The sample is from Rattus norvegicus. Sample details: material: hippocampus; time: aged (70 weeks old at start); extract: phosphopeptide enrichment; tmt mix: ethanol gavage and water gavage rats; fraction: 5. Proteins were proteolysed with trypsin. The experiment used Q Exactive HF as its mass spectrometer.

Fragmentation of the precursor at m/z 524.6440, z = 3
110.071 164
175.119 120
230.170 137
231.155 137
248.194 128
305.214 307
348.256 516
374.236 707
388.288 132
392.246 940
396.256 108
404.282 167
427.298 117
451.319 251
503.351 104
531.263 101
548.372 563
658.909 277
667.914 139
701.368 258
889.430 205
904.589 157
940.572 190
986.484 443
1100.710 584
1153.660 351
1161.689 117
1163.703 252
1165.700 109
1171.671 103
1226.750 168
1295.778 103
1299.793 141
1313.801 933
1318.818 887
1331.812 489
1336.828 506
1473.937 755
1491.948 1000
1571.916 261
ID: [+304.2071]-S[+79.9663]PVISRPK[+304.2071]
Est. probability: 90%
Share of listed intensity explained: 17% | Backbone bonds with an ion: 5 of 7 | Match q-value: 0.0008 | Observed mass: 1570.910 Da | Stretches of unproven order: P2-V3, S5-R6
Fragment annotation:
ion	m/z
y7	1100.710
y2	548.372
cleaved tag	305.214
precursor	1571.916
y1	451.319
y5	904.589
y4(2+)	396.256